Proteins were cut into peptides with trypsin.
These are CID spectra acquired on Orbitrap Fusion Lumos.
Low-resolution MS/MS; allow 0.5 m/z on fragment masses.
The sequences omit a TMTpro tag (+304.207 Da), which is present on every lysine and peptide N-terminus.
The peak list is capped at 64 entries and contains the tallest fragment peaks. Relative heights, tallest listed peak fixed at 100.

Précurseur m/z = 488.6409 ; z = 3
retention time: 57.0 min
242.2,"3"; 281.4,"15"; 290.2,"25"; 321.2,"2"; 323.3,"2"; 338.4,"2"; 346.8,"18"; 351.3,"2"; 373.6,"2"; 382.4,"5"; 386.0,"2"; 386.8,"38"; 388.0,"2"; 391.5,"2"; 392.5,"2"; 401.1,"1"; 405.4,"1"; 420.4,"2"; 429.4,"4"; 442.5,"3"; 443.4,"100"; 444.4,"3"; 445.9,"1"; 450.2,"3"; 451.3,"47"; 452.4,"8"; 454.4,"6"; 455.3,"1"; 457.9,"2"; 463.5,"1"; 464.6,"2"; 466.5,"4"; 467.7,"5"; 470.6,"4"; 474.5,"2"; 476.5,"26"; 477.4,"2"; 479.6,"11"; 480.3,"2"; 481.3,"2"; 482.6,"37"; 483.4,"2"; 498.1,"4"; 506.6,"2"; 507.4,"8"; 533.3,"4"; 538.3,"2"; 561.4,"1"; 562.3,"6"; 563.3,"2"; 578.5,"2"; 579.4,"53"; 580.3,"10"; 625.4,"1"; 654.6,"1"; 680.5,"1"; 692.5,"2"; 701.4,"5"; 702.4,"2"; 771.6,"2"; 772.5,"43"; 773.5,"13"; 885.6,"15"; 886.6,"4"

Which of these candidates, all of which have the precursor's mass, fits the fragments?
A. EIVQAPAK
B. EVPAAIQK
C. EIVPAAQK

EVPAAIQK, listed as B. Matches among the b and y ions: 1 for A, 11 for B and 4 for C.

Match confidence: very high
Peak labels:
  451.3 y1
  579.4 y2
  290.2 y2 2+
  692.5 y3
  346.8 y3 2+
  382.4 y4 2+
  466.5 y6 2+
  533.3 b2
  701.4 b4
  772.5 b5
  386.8 b5 2+
  885.6 b6
  443.4 b6 2+
  562.3 y2-NH3
  482.6 precursor-H2O 3+
  452.4 y1 M+1
  563.3 y2-NH3 M+1
  580.3 y2 M+1
  702.4 b4 M+1
  773.5 b5 M+1
  886.6 b6 M+1